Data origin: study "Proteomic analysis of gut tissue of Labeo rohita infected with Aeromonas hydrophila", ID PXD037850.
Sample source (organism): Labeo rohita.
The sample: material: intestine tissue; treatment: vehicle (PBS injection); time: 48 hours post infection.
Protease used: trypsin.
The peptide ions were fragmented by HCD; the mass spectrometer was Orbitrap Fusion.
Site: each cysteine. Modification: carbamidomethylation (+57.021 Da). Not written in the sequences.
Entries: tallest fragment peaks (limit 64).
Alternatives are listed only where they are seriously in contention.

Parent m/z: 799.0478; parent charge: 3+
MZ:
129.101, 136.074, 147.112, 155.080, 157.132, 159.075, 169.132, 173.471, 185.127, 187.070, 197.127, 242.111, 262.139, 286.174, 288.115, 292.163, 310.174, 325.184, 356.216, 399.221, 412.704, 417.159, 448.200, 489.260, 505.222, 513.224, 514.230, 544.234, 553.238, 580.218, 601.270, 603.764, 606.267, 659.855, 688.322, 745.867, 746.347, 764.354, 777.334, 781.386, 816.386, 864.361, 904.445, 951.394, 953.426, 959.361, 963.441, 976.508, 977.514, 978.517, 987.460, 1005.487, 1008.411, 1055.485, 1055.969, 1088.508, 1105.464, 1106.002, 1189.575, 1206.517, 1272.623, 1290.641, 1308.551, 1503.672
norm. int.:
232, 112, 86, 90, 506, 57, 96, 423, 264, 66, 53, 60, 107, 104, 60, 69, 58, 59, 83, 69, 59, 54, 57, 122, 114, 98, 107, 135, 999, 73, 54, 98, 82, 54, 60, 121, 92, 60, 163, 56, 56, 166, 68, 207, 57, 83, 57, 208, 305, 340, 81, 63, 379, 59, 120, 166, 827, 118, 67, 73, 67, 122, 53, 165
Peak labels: 147.112 -> y1 +K, 262.139 -> y2 +D, 448.200 -> y4 +GE, 505.222 -> y5 +G, 606.267 -> y6 +T, 777.334 -> y8 +GN, 864.361 -> y9 +S, 951.394 -> y10 +S, 1008.411 -> y11 +G, 1105.464 -> y12 +P, 553.238 -> y12(2+), 1206.517 -> y13 +T, 603.764 -> y13(2+), 1503.672 -> y16 +PVT, 816.386 -> y17(2+) +K, 1055.485 -> y21(2+), 1106.002 -> y22(2+) +T, 185.127 -> b2 +AL, 286.174 -> b3 +T, 601.270 -> b6 +GEE, 764.354 -> b7 +Y, 1290.641 -> b12, 129.101 -> y1-H2O, 544.234 -> y12-H2O(2+), 953.426 -> y19-H2O(2+), 325.184 -> b4-H2O, 1272.623 -> b12-H2O, 157.132 -> a2, 155.080 -> internal PG, 159.075 -> internal TG, 169.132 -> internal PV-CO, 187.070 -> internal GE, 197.127 -> internal PV, 242.111 -> internal PGS, 288.115 -> internal TGE, 292.163 -> internal YK, 399.221 -> internal PVTT, 417.159 -> internal TGEE, 136.074 -> imm. Y
Best candidate: ALTGEEYKPVTTPGSSGNTGGEDK
P(correct): 99%
Modified residues: none; Molecular formula: C100H159N27O41; Precursor mass error: +1.2 ppm; Matched intensity: 67%